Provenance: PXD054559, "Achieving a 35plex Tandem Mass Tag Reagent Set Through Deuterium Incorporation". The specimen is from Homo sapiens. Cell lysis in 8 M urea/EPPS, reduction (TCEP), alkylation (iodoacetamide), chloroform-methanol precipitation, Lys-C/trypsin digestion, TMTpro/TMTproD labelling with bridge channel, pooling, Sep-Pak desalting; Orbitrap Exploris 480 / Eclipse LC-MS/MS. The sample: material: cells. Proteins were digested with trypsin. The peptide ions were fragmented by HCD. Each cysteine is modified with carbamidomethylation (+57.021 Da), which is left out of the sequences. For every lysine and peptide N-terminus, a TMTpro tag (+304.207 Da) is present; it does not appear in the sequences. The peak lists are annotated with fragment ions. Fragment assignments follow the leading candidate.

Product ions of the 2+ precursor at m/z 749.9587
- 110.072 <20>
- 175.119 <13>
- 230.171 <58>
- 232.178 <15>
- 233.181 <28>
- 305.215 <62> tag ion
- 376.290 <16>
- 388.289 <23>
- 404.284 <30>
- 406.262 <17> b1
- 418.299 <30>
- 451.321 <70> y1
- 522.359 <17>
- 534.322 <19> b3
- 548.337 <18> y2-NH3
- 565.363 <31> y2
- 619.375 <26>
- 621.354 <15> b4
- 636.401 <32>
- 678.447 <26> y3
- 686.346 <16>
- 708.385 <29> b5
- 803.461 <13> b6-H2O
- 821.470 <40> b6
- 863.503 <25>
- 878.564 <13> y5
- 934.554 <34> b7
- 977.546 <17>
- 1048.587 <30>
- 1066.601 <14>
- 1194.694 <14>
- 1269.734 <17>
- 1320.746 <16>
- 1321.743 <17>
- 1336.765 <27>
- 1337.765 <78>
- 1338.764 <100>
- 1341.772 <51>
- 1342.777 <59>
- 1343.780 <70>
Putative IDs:
#1 TGASSLLNK | secure, 99%
Molecular formula: C53[13C]14H117N13[15N]4O20 | Cleavages seen: 7 of 8 | Observed mass: 1497.903 Da | Residues whose order the peaks leave open: G2-A3